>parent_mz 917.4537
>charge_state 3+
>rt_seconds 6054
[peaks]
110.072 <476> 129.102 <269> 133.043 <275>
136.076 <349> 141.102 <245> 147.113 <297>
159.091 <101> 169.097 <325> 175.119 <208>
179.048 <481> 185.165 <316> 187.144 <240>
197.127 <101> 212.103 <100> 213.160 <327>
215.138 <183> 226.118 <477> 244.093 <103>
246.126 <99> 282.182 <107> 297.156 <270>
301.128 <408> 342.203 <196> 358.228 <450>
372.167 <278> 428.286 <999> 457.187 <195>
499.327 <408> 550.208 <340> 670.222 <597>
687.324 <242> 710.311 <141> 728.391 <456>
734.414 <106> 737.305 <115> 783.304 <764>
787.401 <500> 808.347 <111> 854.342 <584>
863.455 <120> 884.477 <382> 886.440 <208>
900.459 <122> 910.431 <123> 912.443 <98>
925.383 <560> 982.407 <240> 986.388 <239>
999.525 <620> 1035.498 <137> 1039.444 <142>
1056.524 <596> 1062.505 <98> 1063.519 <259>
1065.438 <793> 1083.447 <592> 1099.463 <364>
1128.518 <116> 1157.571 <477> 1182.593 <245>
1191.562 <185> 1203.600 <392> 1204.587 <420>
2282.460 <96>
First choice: IVEFLQSMNEISAMTGDGVNDAPALK, 0.90
Modifications: none; Chemical formula: C118H192N30O41S2; Calculated mass: 2749.3303 Da; Precursor mass error: +3.3 ppm; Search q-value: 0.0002; Taxon: Apis mellifera; Order taken from the database: I1-V2, F4-E10, I11-M14, G18-V19, N20-D21, P23-L25
Peak annotations: [(428.286, "y4"), (999.525, "y10"), (1056.524, "y11"), (1157.571, "y12"), (728.391, "y7"), (499.327, "y5"), (884.477, "y9"), (213.160, "b2"), (185.165, "a2"), (147.113, "y1"), (129.102, "y1-H2O"), (342.203, "b3"), (1191.562, "b10"), (282.182, "internal PAL")]

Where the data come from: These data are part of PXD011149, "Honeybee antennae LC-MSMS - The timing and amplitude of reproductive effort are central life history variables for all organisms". Sample from Apis mellifera. The protease used was trypsin. Instrument | Q Exactive.